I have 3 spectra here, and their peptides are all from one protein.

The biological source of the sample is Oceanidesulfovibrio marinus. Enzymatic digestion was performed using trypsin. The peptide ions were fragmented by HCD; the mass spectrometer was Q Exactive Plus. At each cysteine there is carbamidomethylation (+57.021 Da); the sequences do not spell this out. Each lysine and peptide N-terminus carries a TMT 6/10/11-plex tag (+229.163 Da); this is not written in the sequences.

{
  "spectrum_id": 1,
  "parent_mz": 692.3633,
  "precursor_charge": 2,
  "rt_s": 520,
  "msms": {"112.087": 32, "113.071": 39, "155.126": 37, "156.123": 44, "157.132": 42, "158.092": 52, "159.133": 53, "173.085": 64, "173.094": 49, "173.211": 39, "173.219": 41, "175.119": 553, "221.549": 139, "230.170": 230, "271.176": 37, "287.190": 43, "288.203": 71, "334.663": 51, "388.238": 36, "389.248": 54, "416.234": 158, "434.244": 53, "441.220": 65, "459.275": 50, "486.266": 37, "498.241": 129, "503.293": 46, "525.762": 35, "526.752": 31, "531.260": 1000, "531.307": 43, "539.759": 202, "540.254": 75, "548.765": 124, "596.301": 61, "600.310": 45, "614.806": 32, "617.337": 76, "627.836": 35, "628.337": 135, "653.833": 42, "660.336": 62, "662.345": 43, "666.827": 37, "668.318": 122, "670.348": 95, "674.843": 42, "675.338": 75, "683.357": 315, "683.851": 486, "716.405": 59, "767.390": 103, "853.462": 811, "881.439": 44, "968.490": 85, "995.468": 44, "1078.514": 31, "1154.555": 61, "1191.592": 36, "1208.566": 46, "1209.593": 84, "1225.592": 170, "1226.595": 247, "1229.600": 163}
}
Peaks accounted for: 175.119 (y1 +R), 288.203 (y2 +L), 389.248 (y3 +T), 503.293 (y4 +N), 617.337 (y5 +N), 716.405 (y6 +V), 853.462 (y7 +H), 968.490 (y8 +D), 287.190 (b1 +G), 416.234 (b2 +E), 531.260 (b3 +D), 668.318 (b4 +H), 767.390 (b5 +V), 441.220 (b6^2+ +N), 995.468 (b7 +N), 498.241 (b7^2+), 548.765 (b8^2+ +T), 158.092 (y1-NH3), 271.176 (y2-NH3), 486.266 (y4-NH3), 600.310 (y5-NH3), 1078.514 (b8-H2O), 539.759 (b8-H2O^2+), 540.254 (b8-NH3^2+), 1191.592 (b9-H2O), 596.301 (b9-H2O^2+), 388.238 (a2), 683.357 (p-H2O^2+), 683.851 (p-NH3^2+), 112.087 (Imm-R-NH3), 230.170 (whole tag)
Assignment: GEDHVNNTLR
Certainty: firm, 99%

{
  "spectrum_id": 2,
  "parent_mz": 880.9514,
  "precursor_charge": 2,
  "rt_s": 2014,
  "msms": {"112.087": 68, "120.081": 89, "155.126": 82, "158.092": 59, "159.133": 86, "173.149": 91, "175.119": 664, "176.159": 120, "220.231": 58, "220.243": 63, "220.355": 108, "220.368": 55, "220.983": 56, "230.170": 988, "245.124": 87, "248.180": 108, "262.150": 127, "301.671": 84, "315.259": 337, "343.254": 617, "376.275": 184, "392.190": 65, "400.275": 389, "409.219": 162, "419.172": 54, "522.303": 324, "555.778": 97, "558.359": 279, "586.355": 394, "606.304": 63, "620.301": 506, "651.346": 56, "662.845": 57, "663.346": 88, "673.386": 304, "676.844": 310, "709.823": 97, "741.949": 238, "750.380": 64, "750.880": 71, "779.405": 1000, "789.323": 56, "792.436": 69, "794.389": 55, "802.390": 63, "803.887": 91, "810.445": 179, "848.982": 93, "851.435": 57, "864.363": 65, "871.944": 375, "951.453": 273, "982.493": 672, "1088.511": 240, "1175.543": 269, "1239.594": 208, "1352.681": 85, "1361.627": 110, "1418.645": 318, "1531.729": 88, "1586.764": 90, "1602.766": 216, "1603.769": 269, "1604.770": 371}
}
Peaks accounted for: 175.119 (y1 +R), 262.150 (y2 +S), 409.219 (y3 +F), 522.303 (y4 +I), 651.346 (y5 +E), 779.405 (y6 +Q), 951.453 (y8 +GD), 1088.511 (y9 +H), 1175.543 (y10 +S), 1361.627 (y11 +W), 1418.645 (y12 +G), 709.823 (y12^2+), 343.254 (b1 +L), 400.275 (b2 +G), 586.355 (b3 +W), 673.386 (b4 +S), 810.445 (b5 +H), 982.493 (b7 +GD), 555.778 (b8^2+ +Q), 1239.594 (b9 +E), 620.301 (b9^2+), 1352.681 (b10 +I), 676.844 (b10^2+), 750.380 (b11^2+ +F), 158.092 (y1-NH3), 245.124 (y2-NH3), 392.190 (y3-NH3), 792.436 (b5-H2O), 315.259 (a1), 558.359 (a3), 871.944 (p-H2O^2+), 112.087 (Imm-R-NH3), 120.081 (Imm-F), 230.170 (whole tag), 750.880 (b11^2+ isotope)
Assignment: LGWSHGDQEIFSR
Certainty: firm, 99%

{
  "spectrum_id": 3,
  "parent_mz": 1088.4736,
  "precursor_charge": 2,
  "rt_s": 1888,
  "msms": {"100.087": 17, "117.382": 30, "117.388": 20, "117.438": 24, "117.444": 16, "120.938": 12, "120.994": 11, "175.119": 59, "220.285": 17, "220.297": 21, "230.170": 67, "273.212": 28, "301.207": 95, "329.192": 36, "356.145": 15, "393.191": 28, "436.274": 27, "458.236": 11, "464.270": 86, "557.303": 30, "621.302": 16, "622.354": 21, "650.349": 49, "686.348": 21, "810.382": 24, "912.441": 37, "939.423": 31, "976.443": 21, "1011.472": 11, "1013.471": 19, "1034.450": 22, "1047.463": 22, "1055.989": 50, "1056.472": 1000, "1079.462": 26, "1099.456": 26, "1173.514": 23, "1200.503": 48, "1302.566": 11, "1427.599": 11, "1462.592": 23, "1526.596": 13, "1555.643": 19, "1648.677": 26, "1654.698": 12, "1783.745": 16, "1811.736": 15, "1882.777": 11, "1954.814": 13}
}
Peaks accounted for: 175.119 (y1 +R), 393.191 (y3 +AM(ox)), 621.302 (y5 +VE), 976.443 (y8 +PEE), 1526.596 (y12), 301.207 (b1 +A), 464.270 (b2 +Y), 650.349 (b3 +W), 810.382 (b4 +C), 939.423 (b5 +E), 1099.456 (b6 +C), 1200.503 (b7 +T), 1555.643 (b10 +PEE), 1654.698 (b11 +V), 1783.745 (b12 +E), 329.192 (y3-CH4SO), 458.236 (y4-CH4SO), 557.303 (y5-CH4SO), 686.348 (y6-CH4SO), 912.441 (y8-CH4SO), 1173.514 (y10-CH4SO), 1302.566 (y11-CH4SO), 1462.592 (y12-CH4SO), 1648.677 (y13-CH4SO), 1811.736 (y14-CH4SO), 273.212 (a1), 436.274 (a2), 622.354 (a3), 1056.472 (p-CH4SO^2+), 1079.462 (p-H2O^2+), 356.145 (PEE internal), 230.170 (whole tag)
Assignment: AYWCECTPEEVEAM(ox)R
Certainty: firm, 99%

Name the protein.
Glutamate--tRNA ligase (gltX, A0ABX6NET2).

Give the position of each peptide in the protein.
AYWCECTPEEVEAMR (100-114), GEDHVNNTLR (203-212), LGWSHGDQEIFSR (270-282).

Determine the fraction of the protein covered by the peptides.
8% of the protein: 38 of 468 residues.